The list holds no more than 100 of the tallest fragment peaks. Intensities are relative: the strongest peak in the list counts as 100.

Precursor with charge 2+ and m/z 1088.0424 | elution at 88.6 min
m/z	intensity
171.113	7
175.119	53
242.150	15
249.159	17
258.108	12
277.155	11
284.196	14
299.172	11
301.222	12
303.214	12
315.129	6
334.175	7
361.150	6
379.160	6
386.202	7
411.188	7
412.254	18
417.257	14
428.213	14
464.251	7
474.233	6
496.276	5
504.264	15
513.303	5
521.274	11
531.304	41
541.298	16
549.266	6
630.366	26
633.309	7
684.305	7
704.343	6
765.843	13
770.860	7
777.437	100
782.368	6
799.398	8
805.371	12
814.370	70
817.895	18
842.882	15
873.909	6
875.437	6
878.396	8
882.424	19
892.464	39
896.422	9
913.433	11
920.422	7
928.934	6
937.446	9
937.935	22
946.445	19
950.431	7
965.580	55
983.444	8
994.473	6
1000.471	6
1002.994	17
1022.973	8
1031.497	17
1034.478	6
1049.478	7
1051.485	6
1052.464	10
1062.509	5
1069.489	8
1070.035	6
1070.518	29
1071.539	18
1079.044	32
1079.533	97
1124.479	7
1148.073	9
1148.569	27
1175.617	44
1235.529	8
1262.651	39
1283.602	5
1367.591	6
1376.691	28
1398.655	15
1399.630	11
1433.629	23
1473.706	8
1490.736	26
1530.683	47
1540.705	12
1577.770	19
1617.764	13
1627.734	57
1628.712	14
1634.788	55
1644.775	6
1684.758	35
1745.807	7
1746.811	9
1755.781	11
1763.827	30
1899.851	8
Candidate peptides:
1) LGLQEGSNNSSPVDFVNNKR (near certain)
Modifications: none
Elemental formula: C91H147N29O33
Share of listed intensity explained: 59%
Backbone bonds with an ion: 17 of 19
Protein match: Sperm-associated antigen 5 (SPAG5, Q96R06)
Location: 56-75
Taxon: Homo sapiens
Observed mass: 2174.070 Da
Assignments:
  171.11 b2
  175.12 y1
  242.15 internal LQ
  258.11 internal QE
  284.20 b3
  299.17 internal GLQ
  303.21 y2
  315.13 internal QEG
  412.25 b4
  417.26 y3
  428.21 internal GLQE
  513.30 a5
  531.30 y4
  541.30 b5
  630.37 y5
  777.44 y6
  782.37 b8-NH3
  799.40 b8
  817.90 y15^2+
  873.91 y16-NH3^2+
  875.44 y7-NH3
  882.42 y16^2+
  892.46 y7
  896.42 b9-NH3
  913.43 b9
  937.45 y17-H2O^2+
  937.94 y17-NH3^2+
  946.45 y17^2+
  983.44 b10-NH3
  994.47 y18-NH3^2+
  1000.47 b10
  1002.99 y18^2+
  1031.50 y19^2+
  1069.49 b11-H2O
  1079.04 parent-H2O^2+
  1079.53 parent-NH3^2+
  1175.62 y10
  1262.65 y11
  1376.69 y12
  1398.66 b14
  1473.71 y13-NH3
  1490.74 y13
  1577.77 y14
  1617.76 y15-NH3
  1634.79 y15
  1644.78 b16
  1745.81 y16-H2O
  1746.81 y16-NH3
  1763.83 y16

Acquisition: Species in the dataset: Homo sapiens and Mus musculus. Protein digestion was performed with trypsin. The spectra were recorded on Q Exactive.